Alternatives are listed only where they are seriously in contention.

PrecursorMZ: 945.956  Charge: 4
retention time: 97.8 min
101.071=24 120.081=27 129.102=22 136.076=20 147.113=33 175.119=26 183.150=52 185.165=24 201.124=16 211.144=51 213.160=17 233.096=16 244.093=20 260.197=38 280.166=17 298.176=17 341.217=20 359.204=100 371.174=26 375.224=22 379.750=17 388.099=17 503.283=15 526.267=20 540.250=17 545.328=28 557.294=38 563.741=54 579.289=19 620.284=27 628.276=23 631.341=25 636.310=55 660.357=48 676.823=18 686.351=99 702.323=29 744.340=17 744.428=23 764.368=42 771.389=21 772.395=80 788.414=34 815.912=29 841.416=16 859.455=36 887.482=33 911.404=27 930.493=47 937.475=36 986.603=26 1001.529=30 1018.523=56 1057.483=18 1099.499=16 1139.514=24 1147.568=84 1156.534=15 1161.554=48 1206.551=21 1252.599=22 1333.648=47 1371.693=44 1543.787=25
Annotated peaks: 101.071 (Q immonium), 129.102 (y1-H2O), 147.113 (y1), 185.165 (a2), 213.160 (b2), 260.197 (y2), 341.217 (b3), 371.174 (internal PLC[Carbamidomethyl]), 503.283 (y4), 557.294 (b5), 628.276 (internal PLC[Carbamidomethyl]AAD), 631.341 (y5), 686.351 (y12++), 744.428 (y6), 859.455 (y7), 930.493 (y8), 1001.529 (y9), 1099.499 (b20++), 1161.554 (y10), 1371.693 (y12)
Ranked matches:
1. LVQDTPEATAMATDEIMHQDIVPLC[Carbamidomethyl]AADIQDQLK, fairly confident, 90%
Modified residues: carbamidomethylation on C25
Elemental formula: C160H262N42O57S3
Calculated monoisotopic mass: 3779.8056 Da
Protein: Guanine nucleotide exchange factor DBS (MCF2L, O15068)
Position in protein: 44-77
Stretches of unproven order: L1-V2, D4-T5, P6-D20, I21-V22, P23-L24, D31-Q32

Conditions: The biological material was derived from Homo sapiens. Experimental condition: material: kidney tissue; method: LC-MS/MS, Q Exactive HF. Protease: trypsin. Ion dissociation was performed by HCD.